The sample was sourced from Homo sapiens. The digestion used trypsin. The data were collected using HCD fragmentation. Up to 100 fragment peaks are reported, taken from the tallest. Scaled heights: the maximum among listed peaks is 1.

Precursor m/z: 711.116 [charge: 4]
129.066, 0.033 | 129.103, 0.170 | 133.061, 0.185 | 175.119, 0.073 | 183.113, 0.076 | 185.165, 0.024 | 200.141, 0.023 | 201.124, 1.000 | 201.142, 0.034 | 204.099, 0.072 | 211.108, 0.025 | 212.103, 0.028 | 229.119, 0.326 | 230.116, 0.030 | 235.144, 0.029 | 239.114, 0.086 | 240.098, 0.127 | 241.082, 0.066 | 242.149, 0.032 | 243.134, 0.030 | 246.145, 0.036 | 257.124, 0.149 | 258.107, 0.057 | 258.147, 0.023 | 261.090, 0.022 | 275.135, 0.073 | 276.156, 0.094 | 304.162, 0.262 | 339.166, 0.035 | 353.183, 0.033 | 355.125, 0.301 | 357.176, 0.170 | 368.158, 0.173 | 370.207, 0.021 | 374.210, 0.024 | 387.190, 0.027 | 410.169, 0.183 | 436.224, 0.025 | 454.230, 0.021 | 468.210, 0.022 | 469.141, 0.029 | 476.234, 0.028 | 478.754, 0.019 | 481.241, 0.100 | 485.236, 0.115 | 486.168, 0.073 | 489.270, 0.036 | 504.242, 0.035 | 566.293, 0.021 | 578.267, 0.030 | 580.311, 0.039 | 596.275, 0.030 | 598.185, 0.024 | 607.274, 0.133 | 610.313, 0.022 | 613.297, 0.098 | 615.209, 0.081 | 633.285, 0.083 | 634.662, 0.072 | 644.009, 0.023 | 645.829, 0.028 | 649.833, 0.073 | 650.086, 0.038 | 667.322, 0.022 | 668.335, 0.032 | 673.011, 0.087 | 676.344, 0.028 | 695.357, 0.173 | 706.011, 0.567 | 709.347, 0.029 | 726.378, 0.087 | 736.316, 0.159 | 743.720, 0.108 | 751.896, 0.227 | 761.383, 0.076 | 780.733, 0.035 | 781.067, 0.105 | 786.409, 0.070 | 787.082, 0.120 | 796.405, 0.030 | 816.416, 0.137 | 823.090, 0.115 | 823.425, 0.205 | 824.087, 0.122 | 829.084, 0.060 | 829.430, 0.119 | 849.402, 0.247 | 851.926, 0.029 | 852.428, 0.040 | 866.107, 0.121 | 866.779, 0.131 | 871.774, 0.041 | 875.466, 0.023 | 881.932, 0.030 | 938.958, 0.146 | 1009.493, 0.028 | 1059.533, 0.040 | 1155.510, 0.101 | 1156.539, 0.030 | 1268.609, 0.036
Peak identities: 175.119: y1; 201.124: a2; 211.108: b2-H2O; 229.119: b2; 304.162: y2; 339.166: b3-H2O; 357.176: b3; 370.207: int(LQQ); 468.210: b4-NH3; 485.236: b4; 504.242: y4; 596.275: b5-NH3; 613.297: b5; 633.285: y5; 634.662: y16³⁺; 667.322: y11²⁺; 673.011: y17³⁺; 709.347: b6-NH3; 726.378: b6; 743.720: y19³⁺; 761.383: y6; 786.409: y20³⁺; 851.926: y14²⁺; 852.428: y14²⁺ iso1; 871.774: y22³⁺
Likeliest peptide: DLQQQLVDAKLQQAQEMLKEAEER (99%)
Formula: C119H201N35O43S; Cleavages seen: 14 of 23; Protein match: Alpha-taxilin (TXLNA, P40222); Species: Homo sapiens; Observed mass: 2840.435 Da